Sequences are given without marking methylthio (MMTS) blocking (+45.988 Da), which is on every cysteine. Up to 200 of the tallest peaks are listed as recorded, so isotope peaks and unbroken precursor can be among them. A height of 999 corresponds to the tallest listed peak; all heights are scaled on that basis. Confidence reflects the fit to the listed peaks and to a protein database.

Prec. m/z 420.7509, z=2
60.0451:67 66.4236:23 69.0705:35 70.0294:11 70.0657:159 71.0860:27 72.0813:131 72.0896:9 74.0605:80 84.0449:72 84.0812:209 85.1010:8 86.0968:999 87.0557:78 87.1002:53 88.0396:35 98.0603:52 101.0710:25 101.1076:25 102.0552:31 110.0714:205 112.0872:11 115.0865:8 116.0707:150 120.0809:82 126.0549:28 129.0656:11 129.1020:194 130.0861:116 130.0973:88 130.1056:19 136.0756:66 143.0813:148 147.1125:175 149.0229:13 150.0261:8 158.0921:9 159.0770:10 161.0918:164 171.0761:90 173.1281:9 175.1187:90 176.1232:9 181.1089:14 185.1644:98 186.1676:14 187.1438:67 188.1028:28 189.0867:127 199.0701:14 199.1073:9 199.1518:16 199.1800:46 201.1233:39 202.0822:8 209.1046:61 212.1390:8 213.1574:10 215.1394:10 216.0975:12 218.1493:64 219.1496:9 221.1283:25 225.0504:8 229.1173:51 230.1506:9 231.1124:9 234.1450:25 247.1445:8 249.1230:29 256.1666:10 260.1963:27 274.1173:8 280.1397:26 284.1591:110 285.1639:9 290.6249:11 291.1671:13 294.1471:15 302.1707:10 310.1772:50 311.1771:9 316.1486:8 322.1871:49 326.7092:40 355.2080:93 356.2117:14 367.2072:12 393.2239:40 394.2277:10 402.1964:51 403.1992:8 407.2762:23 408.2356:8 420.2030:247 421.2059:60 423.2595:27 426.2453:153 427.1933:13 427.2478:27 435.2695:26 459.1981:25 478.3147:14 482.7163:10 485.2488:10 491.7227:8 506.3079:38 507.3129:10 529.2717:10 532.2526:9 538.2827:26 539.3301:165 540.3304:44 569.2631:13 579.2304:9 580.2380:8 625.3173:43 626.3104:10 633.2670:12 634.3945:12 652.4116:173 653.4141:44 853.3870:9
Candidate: STLLAHAK
Assignment confidence: high, 99%
Lower-ranked matches: n/a
Chemical formula: C37H65N11O11
Precursor error: +0.9 ppm
Share of listed intensity explained: 58%
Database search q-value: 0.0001
Protein match: DNA polymerase alpha catalytic subunit A (POL1, P13382)
Observed mass: 839.487 Da
Marked peaks:
147.11,y1
218.15,y2
355.21,y3
426.25,y4
539.33,y5
652.41,y6
326.71,y6++
189.09,b2
302.17,b3
129.10,y1-H2O
130.09,y1-NH3
201.12,y2-NH3
408.24,y4-H2O
171.08,b2-H2O
284.16,b3-H2O
60.05,a1
161.09,a2
181.11,internal AH-CO
187.14,internal TL-CO
209.10,internal AH
215.14,internal TL
280.14,internal AHA
322.19,internal LAH
393.22,internal LAHA
435.27,internal LLAH
74.06,imm(T)
84.08,imm(K-NH3)
86.10,imm(L/I)
101.11,imm(K)
110.07,imm(H)
87.10,imm(L/I) 13C
130.11,y1-H2O 13C
285.16,b3-H2O 13C
356.21,y3 13C
394.23,internal LAHA 13C
427.25,y4 13C
540.33,y5 13C
653.41,y6 13C

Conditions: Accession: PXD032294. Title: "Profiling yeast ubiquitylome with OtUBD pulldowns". Biological source: Saccharomyces cerevisiae. Sample conditions: material: whole cell lysate, affinity pulldown eluate; medium: YPD; time: mid-exponential phase. The digest was prepared with trypsin. Instrument = Q Exactive.